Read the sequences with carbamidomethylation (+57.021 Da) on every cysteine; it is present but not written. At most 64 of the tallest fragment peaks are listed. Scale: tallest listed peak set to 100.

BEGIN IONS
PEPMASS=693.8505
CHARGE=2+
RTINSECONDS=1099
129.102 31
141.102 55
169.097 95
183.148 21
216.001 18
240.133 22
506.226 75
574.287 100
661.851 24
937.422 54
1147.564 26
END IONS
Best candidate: APAPLSDTKPM[Oxidation]DK [highly likely, 90%]
PTMs: oxidation on M11
Calculated mass: 1385.6861 Da
Precursor mass error: +0.3 ppm
Explained intensity: 92%
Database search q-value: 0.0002
Source protein: CCHC-type domain-containing protein (100116612, A0A7M7G1J8)
Precursor neutral mass: 1385.686 Da
Order not shown by the fragments: A1-P2, P4-L5, S6-K9, P10-K13
Assignments: y1-18 (129.102), a2 (141.102), b2 (169.097), b3 (240.133), y4 (506.226), y10(2+) (574.287), parent-64(2+) (661.851), y8 (937.422), y10 (1147.564)

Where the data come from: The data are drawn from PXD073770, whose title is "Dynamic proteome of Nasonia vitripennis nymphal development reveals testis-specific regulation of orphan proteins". The sample is from Nasonia vitripennis. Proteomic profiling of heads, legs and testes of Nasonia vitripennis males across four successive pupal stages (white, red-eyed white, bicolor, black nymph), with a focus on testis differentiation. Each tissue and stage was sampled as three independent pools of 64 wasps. For digestion, trypsin was used. Run on Q Exactive HF.